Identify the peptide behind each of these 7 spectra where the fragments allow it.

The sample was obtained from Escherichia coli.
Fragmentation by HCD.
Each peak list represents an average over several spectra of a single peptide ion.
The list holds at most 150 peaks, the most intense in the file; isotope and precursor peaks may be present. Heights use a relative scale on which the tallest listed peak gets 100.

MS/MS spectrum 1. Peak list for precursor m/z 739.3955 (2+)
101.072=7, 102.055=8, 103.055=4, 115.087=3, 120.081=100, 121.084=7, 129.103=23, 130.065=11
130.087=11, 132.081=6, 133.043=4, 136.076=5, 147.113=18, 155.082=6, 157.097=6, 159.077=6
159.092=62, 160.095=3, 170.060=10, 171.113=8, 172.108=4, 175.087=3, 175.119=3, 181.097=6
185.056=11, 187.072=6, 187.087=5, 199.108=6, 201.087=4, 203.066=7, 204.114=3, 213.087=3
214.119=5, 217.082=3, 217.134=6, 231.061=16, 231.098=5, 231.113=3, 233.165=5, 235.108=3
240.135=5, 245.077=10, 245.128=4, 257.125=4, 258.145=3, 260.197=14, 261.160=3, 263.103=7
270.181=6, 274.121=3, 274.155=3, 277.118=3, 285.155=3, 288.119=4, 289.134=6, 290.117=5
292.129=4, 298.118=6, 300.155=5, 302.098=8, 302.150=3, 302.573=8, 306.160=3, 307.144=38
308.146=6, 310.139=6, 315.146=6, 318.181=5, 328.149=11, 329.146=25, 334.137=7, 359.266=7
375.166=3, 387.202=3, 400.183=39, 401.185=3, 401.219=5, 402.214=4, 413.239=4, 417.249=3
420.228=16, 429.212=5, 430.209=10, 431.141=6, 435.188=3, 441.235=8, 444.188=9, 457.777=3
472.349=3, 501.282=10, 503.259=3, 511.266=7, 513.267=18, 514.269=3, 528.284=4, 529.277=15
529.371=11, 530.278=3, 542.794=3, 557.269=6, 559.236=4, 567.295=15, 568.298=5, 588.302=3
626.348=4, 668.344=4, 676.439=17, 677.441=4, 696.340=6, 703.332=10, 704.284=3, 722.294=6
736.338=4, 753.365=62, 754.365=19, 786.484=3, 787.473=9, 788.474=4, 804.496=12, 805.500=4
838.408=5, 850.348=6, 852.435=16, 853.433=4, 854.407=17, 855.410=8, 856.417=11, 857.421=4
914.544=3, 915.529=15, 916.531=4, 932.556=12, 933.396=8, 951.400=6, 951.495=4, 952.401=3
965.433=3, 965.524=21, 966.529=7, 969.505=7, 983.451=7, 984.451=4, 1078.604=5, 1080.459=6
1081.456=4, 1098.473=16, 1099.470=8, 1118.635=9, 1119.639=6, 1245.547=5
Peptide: Q(-17.03)TFWQQFGLVLK
Reliability: 0.99
Alternative assignments: none in contention
Monoisotopic mass: 1476.7765 Da
Cleavages seen: 10 of 11
Order not fixed by the main ion series: Q1-T2
Identified fragments:
| m/z | ion |
|---|---|
| 101.072 | Imm-Q |
| 120.081 | Imm-F |
| 121.084 | Imm-F 13C |
| 129.103 | y1-H2O |
| 130.087 | y1-NH3 |
| 147.113 | y1 |
| 159.092 | Imm-W |
| 160.095 | Imm-W 13C |
| 213.087 | b2 |
| 260.197 | y2 |
| 270.181 | int(GLV) |
| 318.181 | int(FGL) |
| 359.266 | y3 |
| 417.249 | int(FGLV) |
| 472.349 | y4 |
| 529.371 | y5 |
| 676.439 | y6 |
| 677.441 | y6 13C |
| 787.473 | y7-NH3 |
| 788.474 | y7-NH3 13C |
| 804.496 | y7 |
| 805.500 | y7 13C |
| 915.529 | y8-NH3 |
| 916.531 | y8-NH3 13C |
| 932.556 | y8 |
| 1118.635 | y9 |
| 1119.639 | y9 13C |

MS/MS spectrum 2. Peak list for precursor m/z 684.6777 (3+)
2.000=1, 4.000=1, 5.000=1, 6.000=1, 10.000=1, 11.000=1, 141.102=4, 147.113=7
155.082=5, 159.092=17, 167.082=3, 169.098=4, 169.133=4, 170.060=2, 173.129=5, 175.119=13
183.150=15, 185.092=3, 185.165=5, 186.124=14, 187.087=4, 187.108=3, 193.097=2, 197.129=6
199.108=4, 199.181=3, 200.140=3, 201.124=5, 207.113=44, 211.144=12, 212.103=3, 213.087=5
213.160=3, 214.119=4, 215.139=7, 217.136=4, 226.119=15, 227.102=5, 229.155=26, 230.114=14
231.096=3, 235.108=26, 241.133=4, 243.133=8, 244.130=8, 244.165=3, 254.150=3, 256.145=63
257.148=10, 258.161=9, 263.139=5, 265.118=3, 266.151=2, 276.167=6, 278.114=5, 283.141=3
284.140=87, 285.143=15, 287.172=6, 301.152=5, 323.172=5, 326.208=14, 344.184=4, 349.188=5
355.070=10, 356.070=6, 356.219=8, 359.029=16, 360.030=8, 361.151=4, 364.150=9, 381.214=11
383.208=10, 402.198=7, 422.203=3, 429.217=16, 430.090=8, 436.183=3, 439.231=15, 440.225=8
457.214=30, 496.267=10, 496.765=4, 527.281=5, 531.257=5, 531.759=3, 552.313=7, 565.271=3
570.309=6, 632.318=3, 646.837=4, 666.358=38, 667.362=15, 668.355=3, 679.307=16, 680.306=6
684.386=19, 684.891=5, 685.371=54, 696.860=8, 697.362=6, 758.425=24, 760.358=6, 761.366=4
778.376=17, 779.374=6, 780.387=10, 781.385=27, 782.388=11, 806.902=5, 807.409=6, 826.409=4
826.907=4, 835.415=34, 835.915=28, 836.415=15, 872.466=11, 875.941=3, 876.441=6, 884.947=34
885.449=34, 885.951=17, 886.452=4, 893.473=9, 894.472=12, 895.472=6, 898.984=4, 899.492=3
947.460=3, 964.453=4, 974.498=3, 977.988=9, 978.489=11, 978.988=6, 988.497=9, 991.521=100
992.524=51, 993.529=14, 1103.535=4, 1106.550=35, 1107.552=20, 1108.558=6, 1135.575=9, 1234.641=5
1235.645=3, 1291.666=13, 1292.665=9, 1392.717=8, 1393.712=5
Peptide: PWVGGYTGKDPLDNIYTR
Reliability: 0.99
Alternative assignments: none in contention
Monoisotopic mass: 2051.0112 Da
Cleavages seen: 16 of 17
Order not fixed by the main ion series: G5-Y6
Identified fragments:
| m/z | ion |
|---|---|
| 159.092 | Imm-W |
| 175.119 | y1 |
| 183.150 | int(PL-CO) |
| 185.092 | int(DP-CO) |
| 186.124 | int(GK) |
| 211.144 | int(PL) |
| 213.087 | int(DP) |
| 214.119 | int(VGG) |
| 244.130 | int(KD) |
| 256.145 | a2 |
| 257.148 | a2 13C |
| 258.161 | y2-H2O |
| 265.118 | int(YT) |
| 276.167 | y2 |
| 278.114 | int(GGY) |
| 284.140 | b2 |
| 285.143 | b2 13C |
| 287.172 | int(TGK) |
| 301.152 | int(GKD) |
| 383.208 | b3 |
| 402.198 | int(TGKD) |
| 439.231 | y3 |
| 440.225 | b4 |
| 496.267 | y8++ |
| 496.765 | y8++ 13C |
| 531.257 | b10++ |
| 531.759 | b10++ 13C |
| 552.313 | y4 |
| 666.358 | y5 |
| 667.362 | y5 13C |
| 668.355 | y5 13C2 |
| 696.860 | y12++ |
| 697.362 | y12++ 13C |
| 781.385 | y6 |
| 782.388 | y6 13C |
| 806.902 | y14++ |
| 807.409 | b15++ |
| 826.409 | y15-H2O++ |
| 826.907 | y15-H2O++ 13C |
| 835.415 | y15++ |
| 835.915 | y15++ 13C |
| 836.415 | y15++ 13C2 |
| 875.941 | y16-H2O++ |
| 876.441 | y16-H2O++ 13C |
| 884.947 | y16++ |
| 885.449 | y16++ 13C |
| 885.951 | y16++ 13C2 |
| 886.452 | y16++ 13C3 |
| 894.472 | y7 |
| 895.472 | y7 13C |
| 974.498 | y8-NH3 |
| 977.988 | y17++ |
| 978.489 | y17++ 13C |
| 978.988 | y17++ 13C2 |
| 991.521 | y8 |
| 992.524 | y8 13C |
| 993.529 | y8 13C2 |
| 1106.550 | y9 |
| 1107.552 | y9 13C |
| 1108.558 | y9 13C2 |
| 1234.641 | y10 |
| 1235.645 | y10 13C |
| 1291.666 | y11 |
| 1292.665 | y11 13C |
| 1392.717 | y12 |
| 1393.712 | y12 13C |

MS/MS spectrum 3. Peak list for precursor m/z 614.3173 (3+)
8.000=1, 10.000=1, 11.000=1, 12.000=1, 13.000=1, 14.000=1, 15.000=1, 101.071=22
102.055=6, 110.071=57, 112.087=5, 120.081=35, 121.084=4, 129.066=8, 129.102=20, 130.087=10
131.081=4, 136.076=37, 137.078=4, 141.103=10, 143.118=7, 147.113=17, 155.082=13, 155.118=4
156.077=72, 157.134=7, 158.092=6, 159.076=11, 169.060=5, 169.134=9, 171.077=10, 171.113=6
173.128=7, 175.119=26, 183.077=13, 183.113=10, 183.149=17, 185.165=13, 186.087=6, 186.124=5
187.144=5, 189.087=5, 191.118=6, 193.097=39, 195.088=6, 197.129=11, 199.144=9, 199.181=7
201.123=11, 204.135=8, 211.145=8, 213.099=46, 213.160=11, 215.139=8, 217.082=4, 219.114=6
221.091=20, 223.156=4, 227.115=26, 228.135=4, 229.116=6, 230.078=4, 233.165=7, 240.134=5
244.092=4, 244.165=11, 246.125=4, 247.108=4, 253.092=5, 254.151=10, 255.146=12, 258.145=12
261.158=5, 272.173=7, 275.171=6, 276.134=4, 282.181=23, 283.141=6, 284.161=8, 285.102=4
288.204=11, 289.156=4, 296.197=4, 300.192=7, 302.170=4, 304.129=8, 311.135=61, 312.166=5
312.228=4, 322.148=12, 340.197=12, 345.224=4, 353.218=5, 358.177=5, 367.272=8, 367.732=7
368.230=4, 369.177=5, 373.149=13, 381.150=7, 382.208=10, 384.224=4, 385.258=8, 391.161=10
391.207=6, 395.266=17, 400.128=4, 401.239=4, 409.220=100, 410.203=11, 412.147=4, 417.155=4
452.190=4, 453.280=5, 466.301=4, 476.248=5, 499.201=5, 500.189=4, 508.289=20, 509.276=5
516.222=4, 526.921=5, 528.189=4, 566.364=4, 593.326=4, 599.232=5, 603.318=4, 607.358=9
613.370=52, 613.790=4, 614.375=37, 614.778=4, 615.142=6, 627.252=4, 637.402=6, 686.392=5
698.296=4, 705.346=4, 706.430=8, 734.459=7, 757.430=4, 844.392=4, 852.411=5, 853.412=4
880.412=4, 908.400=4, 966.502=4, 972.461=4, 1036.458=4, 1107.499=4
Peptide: Q(-17.03)AQVVM(+15.99)HDQAPALIIAH
Reliability: 0.99
Alternative assignments: none in contention
Monoisotopic mass: 1839.9302 Da
Cleavages seen: 14 of 16
Order not fixed by the main ion series: Q1-A2, H7-D8
Identified fragments:
| m/z | ion |
|---|---|
| 101.071 | Imm-Q |
| 110.071 | Imm-H |
| 155.082 | a2 |
| 156.077 | y1 |
| 183.077 | b2 |
| 227.115 | y2 |
| 240.134 | int(APA) |
| 282.181 | int(PAL) |
| 283.141 | a3 |
| 311.135 | b3 |
| 340.197 | y3 |
| 353.218 | int(APAL) |
| 367.732 | y7++ |
| 368.230 | y7++ 13C |
| 381.150 | int(HDQ) |
| 382.208 | a4 |
| 395.266 | int(PALI) |
| 400.128 | int(M(+15.99)HD) |
| 410.203 | b4 |
| 452.190 | int(HDQA) |
| 453.280 | y4 |
| 499.201 | int(VM(+15.99)HD) |
| 509.276 | b5 |
| 528.189 | int(M(+15.99)HDQ) |
| 566.364 | y5 |
| 593.326 | y11++ |
| 637.402 | y6 |
| 734.459 | y7 |
| 844.392 | b8-CH4SO |
| 908.400 | b8 |
| 972.461 | b9-CH4SO |
| 1036.458 | b9 |
| 1107.499 | b10 |

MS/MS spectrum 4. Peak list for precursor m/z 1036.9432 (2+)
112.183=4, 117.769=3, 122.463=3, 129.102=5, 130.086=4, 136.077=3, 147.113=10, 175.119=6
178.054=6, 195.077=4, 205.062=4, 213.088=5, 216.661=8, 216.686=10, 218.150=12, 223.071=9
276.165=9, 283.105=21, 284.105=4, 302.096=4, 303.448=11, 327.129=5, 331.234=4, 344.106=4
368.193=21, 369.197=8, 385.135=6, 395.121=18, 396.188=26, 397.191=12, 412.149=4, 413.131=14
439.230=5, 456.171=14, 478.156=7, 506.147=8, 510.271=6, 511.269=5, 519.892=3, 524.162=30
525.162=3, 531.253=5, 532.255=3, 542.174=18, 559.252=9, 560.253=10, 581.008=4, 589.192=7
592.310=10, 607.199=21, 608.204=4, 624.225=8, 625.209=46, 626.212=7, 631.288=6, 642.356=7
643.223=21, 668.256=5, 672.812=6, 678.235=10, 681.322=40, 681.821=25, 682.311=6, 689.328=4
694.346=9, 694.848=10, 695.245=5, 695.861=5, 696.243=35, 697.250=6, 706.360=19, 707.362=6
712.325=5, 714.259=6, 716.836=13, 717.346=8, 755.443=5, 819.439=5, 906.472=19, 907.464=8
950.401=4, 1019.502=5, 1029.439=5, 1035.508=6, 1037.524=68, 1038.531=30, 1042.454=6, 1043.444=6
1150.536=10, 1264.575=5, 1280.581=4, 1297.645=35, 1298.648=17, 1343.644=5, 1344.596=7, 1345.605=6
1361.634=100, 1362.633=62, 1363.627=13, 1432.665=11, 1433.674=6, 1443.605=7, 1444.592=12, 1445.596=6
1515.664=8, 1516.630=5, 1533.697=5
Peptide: Q(-17.03)GNLYAGDTQNTN(+0.98)SDAYTR
Reliability: 0.55
Alternative assignments: Q(-17.03)GNLYAGDTQN(+0.98)TNSDAYTR, 0.35
Identified fragments, taking the likeliest candidate:
| m/z | ion |
|---|---|
| 136.077 | Imm-Y |
| 175.119 | y1 |
| 276.165 | y2 |
| 283.105 | b3 |
| 284.105 | b3 13C |
| 368.193 | a4 |
| 369.197 | a4 13C |
| 396.188 | b4 |
| 397.191 | b4 13C |
| 439.230 | y3 |
| 510.271 | y4 |
| 531.253 | a5 |
| 559.252 | b5 |
| 712.325 | y6 |
| 1042.454 | y9 |
| 1043.444 | y9 13C |
| 1443.605 | y13 |
| 1444.592 | y13 13C |
| 1445.596 | y13 13C2 |

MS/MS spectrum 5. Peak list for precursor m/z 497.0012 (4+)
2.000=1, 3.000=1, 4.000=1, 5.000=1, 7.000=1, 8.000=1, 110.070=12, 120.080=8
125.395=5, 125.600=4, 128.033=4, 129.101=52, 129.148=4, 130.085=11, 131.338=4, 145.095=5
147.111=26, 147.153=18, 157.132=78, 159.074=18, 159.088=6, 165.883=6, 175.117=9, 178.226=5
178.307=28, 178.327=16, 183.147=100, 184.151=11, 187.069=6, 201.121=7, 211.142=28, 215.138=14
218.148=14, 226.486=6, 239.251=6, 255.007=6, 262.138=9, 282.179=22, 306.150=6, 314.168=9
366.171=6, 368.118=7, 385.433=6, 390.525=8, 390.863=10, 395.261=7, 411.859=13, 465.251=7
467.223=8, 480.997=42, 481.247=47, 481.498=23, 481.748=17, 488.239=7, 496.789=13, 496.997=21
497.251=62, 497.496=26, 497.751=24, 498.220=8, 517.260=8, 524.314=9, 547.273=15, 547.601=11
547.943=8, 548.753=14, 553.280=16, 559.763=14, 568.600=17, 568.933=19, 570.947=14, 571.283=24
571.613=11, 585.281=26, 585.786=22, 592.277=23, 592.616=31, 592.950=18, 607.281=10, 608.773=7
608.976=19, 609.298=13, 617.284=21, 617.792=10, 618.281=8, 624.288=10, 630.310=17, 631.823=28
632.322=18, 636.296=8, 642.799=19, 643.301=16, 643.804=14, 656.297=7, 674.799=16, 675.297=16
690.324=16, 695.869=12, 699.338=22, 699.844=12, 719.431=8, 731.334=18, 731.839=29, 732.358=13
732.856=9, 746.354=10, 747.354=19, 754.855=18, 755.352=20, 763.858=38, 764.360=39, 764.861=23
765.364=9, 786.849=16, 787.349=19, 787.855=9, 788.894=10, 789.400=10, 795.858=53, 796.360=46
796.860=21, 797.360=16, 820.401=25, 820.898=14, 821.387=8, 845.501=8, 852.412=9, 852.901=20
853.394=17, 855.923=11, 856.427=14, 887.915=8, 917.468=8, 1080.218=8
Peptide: PLAIELDHDKVM(+15.99)NM(+15.99)QAK
Reliability: 0.99
Alternative assignments: none in contention
Monoisotopic mass: 1983.9758 Da
Cleavages seen: 11 of 16
Order not fixed by the main ion series: P1-L2, D9-M12, N13-M14
Identified fragments:
| m/z | ion |
|---|---|
| 110.070 | Imm-H |
| 129.101 | y1-H2O |
| 130.085 | y1-NH3 |
| 147.111 | y1 |
| 183.147 | a2 |
| 184.151 | a2 13C |
| 201.121 | y2-NH3 |
| 211.142 | b2 |
| 218.148 | y2 |
| 282.179 | b3 |
| 314.168 | int(AIE) |
| 366.171 | y9+++ |
| 368.118 | int(DHD) |
| 395.261 | b4 |
| 411.859 | y10+++ |
| 480.997 | precursor-CH4SO++++ |
| 481.247 | precursor-CH4SO++++ 13C |
| 481.498 | precursor-CH4SO++++ 13C2 |
| 481.748 | precursor-CH4SO++++ 13C3 |
| 496.997 | precursor++++ |
| 548.753 | y9++ |
| 568.600 | y14+++ |
| 568.933 | y14+++ 13C |
| 585.281 | y10-CH4SO++ |
| 585.786 | y10-CH4SO++ 13C |
| 592.277 | y15+++ |
| 592.616 | y15+++ 13C |
| 592.950 | y15+++ 13C2 |
| 607.281 | y5 |
| 608.773 | y10-NH3++ |
| 617.284 | y10++ |
| 617.792 | y10++ 13C |
| 642.799 | y11-CH4SO++ |
| 643.301 | y11-CH4SO++ 13C |
| 643.804 | y11-CH4SO++ 13C2 |
| 674.799 | y11++ |
| 675.297 | y11++ 13C |
| 690.324 | y6-CH4SO |
| 699.338 | y12-CH4SO++ |
| 699.844 | y12-CH4SO++ 13C |
| 731.334 | y12++ |
| 731.839 | y12++ 13C |
| 763.858 | y13-CH4SO++ |
| 764.360 | y13-CH4SO++ 13C |
| 764.861 | y13-CH4SO++ 13C2 |
| 765.364 | y13-CH4SO++ 13C3 |
| 786.849 | y13-H2O++ |
| 787.349 | y13-NH3++ |
| 787.855 | y13-NH3++ 13C |
| 795.858 | y13++ |
| 796.360 | y13++ 13C |
| 796.860 | y13++ 13C2 |
| 797.360 | y13++ 13C3 |
| 820.401 | b14++ |
| 820.898 | b14++ 13C |
| 821.387 | b14++ 13C2 |
| 852.412 | y14++ |
| 855.923 | y15-CH4SO++ |
| 856.427 | y15-CH4SO++ 13C |
| 887.915 | y15++ |
| 917.468 | y8-CH4SO |

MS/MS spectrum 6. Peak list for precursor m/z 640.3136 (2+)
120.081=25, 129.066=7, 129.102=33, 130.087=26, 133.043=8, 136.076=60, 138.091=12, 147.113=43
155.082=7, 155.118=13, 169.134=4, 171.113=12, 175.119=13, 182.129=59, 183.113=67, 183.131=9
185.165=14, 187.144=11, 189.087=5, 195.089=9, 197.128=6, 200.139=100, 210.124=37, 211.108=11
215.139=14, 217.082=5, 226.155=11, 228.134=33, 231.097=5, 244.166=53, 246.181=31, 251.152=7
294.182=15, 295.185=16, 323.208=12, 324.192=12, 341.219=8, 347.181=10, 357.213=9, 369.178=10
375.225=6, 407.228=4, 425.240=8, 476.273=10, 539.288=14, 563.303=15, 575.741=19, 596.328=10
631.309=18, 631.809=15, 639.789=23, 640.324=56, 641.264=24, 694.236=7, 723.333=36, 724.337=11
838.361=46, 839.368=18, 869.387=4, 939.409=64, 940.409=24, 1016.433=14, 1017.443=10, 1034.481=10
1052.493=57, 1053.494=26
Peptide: QVLTDC(+57.02)STEVK
Reliability: 0.99
Alternative assignments: none in contention
Monoisotopic mass: 1278.6126 Da
Cleavages seen: 9 of 10
Order not fixed by the main ion series: Q1-V2
Identified fragments:
| m/z | ion |
|---|---|
| 129.102 | y1-H2O |
| 130.087 | y1-NH3 |
| 133.043 | Imm-C(cam) |
| 147.113 | y1 |
| 187.144 | int(LT-CO) |
| 189.087 | int(ST) |
| 197.128 | int(LT-H2O) |
| 200.139 | a2 |
| 210.124 | b2-H2O |
| 211.108 | b2-NH3 |
| 215.139 | int(LT) |
| 217.082 | int(TD) |
| 228.134 | b2 |
| 231.097 | int(TE) |
| 246.181 | y2 |
| 323.208 | b3-H2O |
| 324.192 | b3-NH3 |
| 341.219 | b3 |
| 357.213 | y3-H2O |
| 375.225 | y3 |
| 425.240 | b4-NH3 |
| 476.273 | y4 |
| 539.288 | b5-H2O |
| 563.303 | y5 |
| 631.309 | precursor-H2O++ |
| 631.809 | precursor-H2O++ 13C |
| 723.333 | y6 |
| 724.337 | y6 13C |
| 838.361 | y7 |
| 839.368 | y7 13C |
| 939.409 | y8 |
| 940.409 | y8 13C |
| 1016.433 | b9-H2O |
| 1017.443 | b9-H2O 13C |
| 1052.493 | y9 |
| 1053.494 | y9 13C |

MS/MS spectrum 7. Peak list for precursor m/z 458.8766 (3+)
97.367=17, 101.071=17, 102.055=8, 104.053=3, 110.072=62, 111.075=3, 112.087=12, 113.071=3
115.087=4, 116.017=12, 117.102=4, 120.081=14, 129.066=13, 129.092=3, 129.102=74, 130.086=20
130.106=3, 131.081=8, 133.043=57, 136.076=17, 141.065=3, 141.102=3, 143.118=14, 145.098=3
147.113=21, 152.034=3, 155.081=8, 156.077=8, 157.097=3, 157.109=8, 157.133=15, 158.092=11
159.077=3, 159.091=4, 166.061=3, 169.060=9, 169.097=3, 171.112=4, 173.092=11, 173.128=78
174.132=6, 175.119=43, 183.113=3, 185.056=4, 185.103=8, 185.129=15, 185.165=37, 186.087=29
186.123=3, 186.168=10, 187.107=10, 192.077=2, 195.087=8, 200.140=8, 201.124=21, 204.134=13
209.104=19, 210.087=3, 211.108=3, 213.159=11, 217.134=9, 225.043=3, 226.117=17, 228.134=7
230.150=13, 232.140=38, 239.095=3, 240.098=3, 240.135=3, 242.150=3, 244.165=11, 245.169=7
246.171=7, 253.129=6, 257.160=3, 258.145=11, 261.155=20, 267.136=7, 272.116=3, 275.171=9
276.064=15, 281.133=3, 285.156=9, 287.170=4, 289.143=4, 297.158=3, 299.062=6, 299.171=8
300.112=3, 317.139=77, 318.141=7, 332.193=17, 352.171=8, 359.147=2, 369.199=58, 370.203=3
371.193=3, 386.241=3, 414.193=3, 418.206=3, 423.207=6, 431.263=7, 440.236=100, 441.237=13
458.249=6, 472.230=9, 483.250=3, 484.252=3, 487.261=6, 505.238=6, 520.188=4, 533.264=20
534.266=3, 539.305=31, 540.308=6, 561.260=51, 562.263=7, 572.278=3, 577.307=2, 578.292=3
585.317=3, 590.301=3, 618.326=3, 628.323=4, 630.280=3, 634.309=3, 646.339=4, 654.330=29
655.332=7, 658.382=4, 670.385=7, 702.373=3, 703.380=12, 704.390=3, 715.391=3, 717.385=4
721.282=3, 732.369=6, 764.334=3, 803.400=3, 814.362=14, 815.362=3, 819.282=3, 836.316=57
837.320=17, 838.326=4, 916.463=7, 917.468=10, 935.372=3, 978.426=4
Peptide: RC(+57.02)PFC(+57.02)DVAHGR
Reliability: 0.99
Alternative assignments: none in contention
Monoisotopic mass: 1373.6081 Da
Cleavages seen: 9 of 10
Order not fixed by the main ion series: R1-C2
Identified fragments:
| m/z | ion |
|---|---|
| 110.072 | Imm-H |
| 111.075 | Imm-H 13C |
| 112.087 | Imm-R-NH3 |
| 120.081 | Imm-F |
| 133.043 | Imm-C(cam) |
| 143.118 | int(VA-CO) |
| 157.109 | y1-H2O |
| 158.092 | y1-NH3 |
| 171.112 | int(VA) |
| 175.119 | y1 |
| 185.103 | y3++ |
| 195.087 | int(HG) |
| 209.104 | int(AH) |
| 232.140 | y2 |
| 276.064 | int(C(+57.02)D) |
| 281.133 | b4++ |
| 289.143 | a2 |
| 300.112 | b2-NH3 |
| 317.139 | b2 |
| 318.141 | b2 13C |
| 352.171 | y3-NH3 |
| 369.199 | y3 |
| 370.203 | y3 13C |
| 414.193 | b3 |
| 423.207 | y4-NH3 |
| 440.236 | y4 |
| 441.237 | y4 13C |
| 520.188 | int(PFC(+57.02)D) |
| 533.264 | a4 |
| 534.266 | a4 13C |
| 539.305 | y5 |
| 540.308 | y5 13C |
| 561.260 | b4 |
| 562.263 | b4 13C |
| 654.330 | y6 |
| 655.332 | y6 13C |
| 814.362 | y7 |
| 815.362 | y7 13C |
| 836.316 | b6 |
| 837.320 | b6 13C |
| 838.326 | b6 13C2 |